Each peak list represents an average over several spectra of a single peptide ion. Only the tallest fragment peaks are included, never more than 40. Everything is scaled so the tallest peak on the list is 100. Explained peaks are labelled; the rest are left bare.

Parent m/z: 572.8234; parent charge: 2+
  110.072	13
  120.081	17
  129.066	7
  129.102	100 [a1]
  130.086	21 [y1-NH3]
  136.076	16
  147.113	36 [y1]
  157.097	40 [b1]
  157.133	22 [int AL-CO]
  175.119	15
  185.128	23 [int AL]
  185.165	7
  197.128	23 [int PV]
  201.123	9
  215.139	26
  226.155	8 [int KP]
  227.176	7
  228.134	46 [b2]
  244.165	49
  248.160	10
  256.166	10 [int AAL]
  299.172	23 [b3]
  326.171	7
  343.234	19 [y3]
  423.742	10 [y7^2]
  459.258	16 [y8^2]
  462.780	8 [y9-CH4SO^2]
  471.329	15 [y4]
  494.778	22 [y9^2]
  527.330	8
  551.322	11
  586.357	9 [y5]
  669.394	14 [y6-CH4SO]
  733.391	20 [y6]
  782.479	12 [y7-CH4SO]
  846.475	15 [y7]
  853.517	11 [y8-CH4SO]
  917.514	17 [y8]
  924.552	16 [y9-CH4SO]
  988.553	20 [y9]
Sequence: (carb)-IAALM(ox)DKPVK
How sure: very high
Modifications: carbamylation on the N-terminus and oxidation on M5
Molecular formula: C50H89N13O15S
Theoretical neutral mass: 1143.6322 Da
Explained intensity: 74%
Bond coverage: 8 of 9
Protein: Uridine phosphorylase (udp, P12758)
Species: Escherichia coli
Order not shown by the fragments: P8-V9

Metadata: Organism of origin: Escherichia coli. Fragmented using HCD.